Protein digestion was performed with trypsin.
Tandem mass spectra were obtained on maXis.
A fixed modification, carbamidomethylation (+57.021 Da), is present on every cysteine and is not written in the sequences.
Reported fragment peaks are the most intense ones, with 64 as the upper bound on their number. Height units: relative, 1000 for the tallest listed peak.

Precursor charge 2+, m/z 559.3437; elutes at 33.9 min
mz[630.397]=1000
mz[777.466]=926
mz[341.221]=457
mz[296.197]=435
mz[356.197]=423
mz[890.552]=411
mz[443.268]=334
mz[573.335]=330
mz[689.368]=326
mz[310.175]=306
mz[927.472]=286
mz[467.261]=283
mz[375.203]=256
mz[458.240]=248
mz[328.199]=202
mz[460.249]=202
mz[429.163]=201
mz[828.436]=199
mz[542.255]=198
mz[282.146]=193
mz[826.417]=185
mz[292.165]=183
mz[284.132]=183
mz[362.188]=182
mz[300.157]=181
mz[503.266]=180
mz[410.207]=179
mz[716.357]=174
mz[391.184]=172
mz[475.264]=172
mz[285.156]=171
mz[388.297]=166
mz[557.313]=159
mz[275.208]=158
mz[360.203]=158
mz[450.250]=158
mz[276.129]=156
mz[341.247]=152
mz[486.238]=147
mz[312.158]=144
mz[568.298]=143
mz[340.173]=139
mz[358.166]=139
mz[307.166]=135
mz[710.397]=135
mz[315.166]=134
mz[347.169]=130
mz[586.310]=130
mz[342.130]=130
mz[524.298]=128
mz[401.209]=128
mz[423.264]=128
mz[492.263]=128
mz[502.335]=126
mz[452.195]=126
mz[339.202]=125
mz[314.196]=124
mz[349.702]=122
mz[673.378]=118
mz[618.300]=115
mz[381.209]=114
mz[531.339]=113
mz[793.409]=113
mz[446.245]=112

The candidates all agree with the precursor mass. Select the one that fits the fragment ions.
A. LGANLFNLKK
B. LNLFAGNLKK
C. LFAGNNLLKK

Candidate B.

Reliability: 98%
Ion assignments: y2 at 275.208, internal-GNL at 285.156, b3 at 341.221, internal-AGNL at 356.197, internal-NLF at 375.203, y3 at 388.297, internal-NLFA at 446.245, y4 at 502.335, y6 at 630.397, y7 at 777.466, y8 at 890.552
Likely co-fragmented peptide: EAVELPLTHHELYK, charge 3, m/z 560.30; its peaks: b3 at 300.157, y2 at 310.175, y3 at 423.264, y5 at 689.368, y7 at 927.472